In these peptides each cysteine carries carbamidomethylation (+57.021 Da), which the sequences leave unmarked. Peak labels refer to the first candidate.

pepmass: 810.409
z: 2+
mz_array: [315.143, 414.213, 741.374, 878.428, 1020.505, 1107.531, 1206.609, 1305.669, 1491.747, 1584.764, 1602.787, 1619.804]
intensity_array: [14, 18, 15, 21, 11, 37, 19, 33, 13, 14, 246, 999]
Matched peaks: y_11 at 1107.531, y_12 at 1206.609, y_14 at 1491.747, b_4 at 414.213, parent at 1619.804
Peptide: GAREVASTPASSFPSR
ID confidence: 0.60
Alternatives: none found
Observed mass: 1618.803 Da

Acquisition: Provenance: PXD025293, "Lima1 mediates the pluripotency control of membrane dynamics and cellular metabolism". The sample analysed here came from Mus musculus. Experimental condition: treatment: proximity-dependent biotinylation of Lima1 interactors; extract: anti-biotin antibody enrichment of biotinylated peptides. The protein sample was treated with trypsin for digestion. Spectrometer: timsTOF Pro. Multiply charged fragments may be listed at their singly charged m/z, since the data were charge-deconvoluted.